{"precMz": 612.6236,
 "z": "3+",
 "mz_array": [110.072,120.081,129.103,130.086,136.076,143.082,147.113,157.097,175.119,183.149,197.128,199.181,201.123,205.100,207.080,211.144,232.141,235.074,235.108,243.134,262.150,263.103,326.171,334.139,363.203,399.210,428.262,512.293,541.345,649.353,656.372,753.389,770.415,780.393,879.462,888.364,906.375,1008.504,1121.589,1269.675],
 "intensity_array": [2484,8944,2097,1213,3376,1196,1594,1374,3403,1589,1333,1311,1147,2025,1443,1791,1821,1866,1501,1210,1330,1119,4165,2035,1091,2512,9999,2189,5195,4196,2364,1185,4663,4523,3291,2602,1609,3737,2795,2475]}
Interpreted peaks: imm. H = 110.072, imm. F = 120.081, y1 = 175.119, a2 = 207.080, b2 = 235.074, internal-SF = 235.108, internal-LE = 243.134, y2 = 262.150, internal-DF = 263.103, internal-FAD = 334.139, y3 = 399.210, y4 = 512.293, y5 = 649.353, y6 = 780.393, y7 = 879.462, y8 = 1008.504, y9 = 1121.589
Top candidate: M[Oxidation]SFADFLEVMHIHSR
Estimated probability: 99%
Mods: oxidation on M1; Chemical formula: C81H122N22O23S2; Explained intensity: 46%

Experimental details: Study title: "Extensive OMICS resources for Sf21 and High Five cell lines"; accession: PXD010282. The study covers Spodoptera frugiperda and Trichoplusia ni. Experimental condition: strain: Sf21; material: cells; extract: tryptic peptides, high pH reversed-phase prefractionated; method: MaxQuant Andromeda peak list, HCD FTMS. Digestion: trypsin. Fragment peaks have been charge-reduced to 1+ wherever their charge could be determined.